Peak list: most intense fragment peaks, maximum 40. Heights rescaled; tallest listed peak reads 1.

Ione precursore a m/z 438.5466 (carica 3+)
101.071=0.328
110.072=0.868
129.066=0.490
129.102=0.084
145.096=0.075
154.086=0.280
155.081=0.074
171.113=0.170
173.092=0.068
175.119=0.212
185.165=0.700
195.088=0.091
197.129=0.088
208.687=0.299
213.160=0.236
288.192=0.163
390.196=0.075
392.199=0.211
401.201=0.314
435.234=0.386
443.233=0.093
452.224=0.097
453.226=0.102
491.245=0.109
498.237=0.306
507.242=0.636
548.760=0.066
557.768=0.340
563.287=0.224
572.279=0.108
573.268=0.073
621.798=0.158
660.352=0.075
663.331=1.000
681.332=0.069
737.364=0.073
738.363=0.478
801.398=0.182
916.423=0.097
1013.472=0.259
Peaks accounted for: 110.072 -> immonium H, 507.242 -> y8++, 129.066 -> b2, 435.234 -> y3, 557.768 -> y9++, 101.071 -> a2, 401.201 -> y6++, 498.237 -> y8-H2O++, 1013.472 -> y8, 563.287 -> y4, 175.119 -> y1, 392.199 -> y6-H2O++, 801.398 -> y6, 621.798 -> y11++, 916.423 -> y7, 145.096 -> internal AT-CO, 155.081 -> internal AT-H2O, 173.092 -> internal AT, 548.760 -> y9-H2O++
Candidate: AGATPDHTQPYR - near certain
Modifications: none
Bonds covered: 9 of 11
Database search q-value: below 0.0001
Source protein: Phosphoribosylformylglycinamidine synthase subunit PurL (purL, A0A9R0UED3)
Residues: 19-30
Measured neutral mass: 1312.618 Da
Stretches of unproven order: H7-T8, P10-Y11

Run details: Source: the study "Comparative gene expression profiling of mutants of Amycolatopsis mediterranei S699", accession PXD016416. Sampled organism(s): Amycolatopsis mediterranei S699. Sample conditions: material: cells. The protease here was trypsin. Data were collected on Q Exactive.